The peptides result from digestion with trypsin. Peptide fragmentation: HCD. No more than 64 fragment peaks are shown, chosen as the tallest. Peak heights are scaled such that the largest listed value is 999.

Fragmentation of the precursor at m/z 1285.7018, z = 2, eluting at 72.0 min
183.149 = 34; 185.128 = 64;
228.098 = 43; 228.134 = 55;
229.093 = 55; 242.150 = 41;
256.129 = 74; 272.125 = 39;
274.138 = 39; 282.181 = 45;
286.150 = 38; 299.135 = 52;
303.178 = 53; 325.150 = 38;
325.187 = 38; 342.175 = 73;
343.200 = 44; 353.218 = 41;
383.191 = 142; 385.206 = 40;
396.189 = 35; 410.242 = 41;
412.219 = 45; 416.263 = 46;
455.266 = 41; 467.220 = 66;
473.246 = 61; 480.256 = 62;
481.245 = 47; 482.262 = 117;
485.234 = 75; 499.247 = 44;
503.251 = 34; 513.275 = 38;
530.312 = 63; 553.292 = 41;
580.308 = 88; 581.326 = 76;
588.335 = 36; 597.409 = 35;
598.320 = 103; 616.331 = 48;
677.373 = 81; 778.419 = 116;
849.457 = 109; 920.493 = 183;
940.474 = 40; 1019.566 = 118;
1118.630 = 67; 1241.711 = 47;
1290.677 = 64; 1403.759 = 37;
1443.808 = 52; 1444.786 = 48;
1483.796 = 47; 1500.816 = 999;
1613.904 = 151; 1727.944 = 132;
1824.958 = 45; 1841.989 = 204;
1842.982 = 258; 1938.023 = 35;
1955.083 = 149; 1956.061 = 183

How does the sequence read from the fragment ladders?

Precursor (2+) at m/z 1285.7018: neutral mass 2569.389 Da.

y series | from C-terminus | start H2O + H+ (19.018):
y2 303.178: +284.160 = possibly Q + R (order not shown)
y3 416.263: +113.085 = L/I
y4 530.312: +114.049 = N
y5 677.373: +147.061 = F
y6 778.419: +101.046 = T
y7 849.457: +71.038 = A
y8 920.493: +71.036 = A
y9 1019.566: +99.073 = V
y10 1118.630: +99.064 = V
y11 1290.677: +172.047 = D(+57.02)
y12 1403.759: +113.082 = L/I
y13 1500.816: +97.057 = P
y14 1613.904: +113.088 = L/I
y15 1727.944: +114.040 = N
y16 1841.989: +114.045 = N
y17 1955.083: +113.094 = L/I
The whole peptide (MH+) lies 615.31 above the last y ion, matching a gap (residues unknown)

b ions read from the N-terminal end; the starting point is a proton (1.007):
b2 185.128: +184.121 = possibly A + L/I (order not shown)
b3 242.150: +57.022 = G
b4 343.200: +101.050 = T
b? 616.331: +273.131 = possibly C(+57.02) + L/I, or S + W (order not shown)

These singly charged ions give only part of the sequence: [184.121 Da]GT[273.131 Da]LNNLPLD(cam)VVAATFNL[284.160 Da]. Any L could be I.

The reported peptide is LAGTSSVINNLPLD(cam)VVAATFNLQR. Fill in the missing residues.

184.121: LA, 184.121 by calculation
273.131: SSV, 273.132 by calculation
284.160: QR, 284.160 by calculation
Peptide mass: 2569.386 Da (calculated).

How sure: 0.90
Ions assigned: 303.178 is y_2, 416.263 is y_3, 530.312 is y_4, 677.373 is y_5, 778.419 is y_6, 849.457 is y_7, 920.493 is y_8, 1019.566 is y_9, 1118.630 is y_10, 1290.677 is y_11, 1403.759 is y_12, 1500.816 is y_13, 1613.904 is y_14, 1727.944 is y_15, 1841.989 is y_16, 1955.083 is y_17, 185.128 is b_2, 242.150 is b_3, 343.200 is b_4, 616.331 is b_7, 286.150 is y_2-NH3, 513.275 is y_4-NH3, 1483.796 is y_13-NH3, 1824.958 is y_16-NH3, 1938.023 is y_17-NH3, 325.187 is b_4-H2O, 412.219 is b_5-H2O, 499.247 is b_6-H2O, 598.320 is b_7-H2O, 940.474 is b_10-NH3, 588.335 is a_7, 228.134 is int(IN), 229.093 is int(NN), 256.129 is int(SSV-H2O), 272.125 is int(D(cam)V), 274.138 is int(SSV), 342.175 is int(INN), 383.191 is int(PLD(cam)), 385.206 is int(LD(cam)V), 482.262 is int(PLD(cam)V), 581.326 is int(PLD(cam)VV), 1842.982 is y_16+i